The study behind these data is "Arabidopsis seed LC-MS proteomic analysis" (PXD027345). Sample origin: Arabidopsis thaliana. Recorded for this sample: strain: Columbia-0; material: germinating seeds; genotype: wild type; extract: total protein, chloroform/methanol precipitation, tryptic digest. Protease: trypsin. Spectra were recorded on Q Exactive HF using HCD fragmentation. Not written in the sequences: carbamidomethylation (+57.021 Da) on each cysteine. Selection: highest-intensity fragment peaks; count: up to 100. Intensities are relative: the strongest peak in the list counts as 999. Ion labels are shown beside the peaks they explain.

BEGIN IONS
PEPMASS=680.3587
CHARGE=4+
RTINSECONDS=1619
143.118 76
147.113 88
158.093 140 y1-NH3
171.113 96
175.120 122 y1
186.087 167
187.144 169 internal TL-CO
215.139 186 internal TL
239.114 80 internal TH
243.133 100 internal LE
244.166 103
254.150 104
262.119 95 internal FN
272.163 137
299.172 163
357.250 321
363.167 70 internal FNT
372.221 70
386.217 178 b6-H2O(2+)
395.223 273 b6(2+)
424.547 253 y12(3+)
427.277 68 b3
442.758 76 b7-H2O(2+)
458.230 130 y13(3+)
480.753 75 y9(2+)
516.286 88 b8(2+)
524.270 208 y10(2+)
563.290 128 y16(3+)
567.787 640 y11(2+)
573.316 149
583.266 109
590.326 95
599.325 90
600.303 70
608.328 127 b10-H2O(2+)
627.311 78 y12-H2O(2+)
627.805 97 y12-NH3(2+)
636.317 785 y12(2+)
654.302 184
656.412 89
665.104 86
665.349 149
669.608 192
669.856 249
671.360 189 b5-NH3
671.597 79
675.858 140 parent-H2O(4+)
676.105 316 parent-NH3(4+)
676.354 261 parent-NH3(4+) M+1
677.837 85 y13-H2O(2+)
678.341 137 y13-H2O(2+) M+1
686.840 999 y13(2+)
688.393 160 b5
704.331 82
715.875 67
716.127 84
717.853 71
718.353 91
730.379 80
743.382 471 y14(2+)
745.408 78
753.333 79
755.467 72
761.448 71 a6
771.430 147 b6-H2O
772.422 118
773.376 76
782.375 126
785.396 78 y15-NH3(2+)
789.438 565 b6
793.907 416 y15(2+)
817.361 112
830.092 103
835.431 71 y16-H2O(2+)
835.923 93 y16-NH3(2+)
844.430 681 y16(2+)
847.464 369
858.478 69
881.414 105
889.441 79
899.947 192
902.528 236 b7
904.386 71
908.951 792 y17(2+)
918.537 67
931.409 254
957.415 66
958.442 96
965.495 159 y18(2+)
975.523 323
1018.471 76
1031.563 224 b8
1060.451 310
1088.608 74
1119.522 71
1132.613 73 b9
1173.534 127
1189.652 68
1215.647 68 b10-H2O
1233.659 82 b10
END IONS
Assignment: (carb)-RVKFNTLETTLTHSSGPASYGRPR 40%; else RVK(carb)FNTLETTLTHSSGPASYGRPR 35%; else other 25%
Observed mass: 2717.406 Da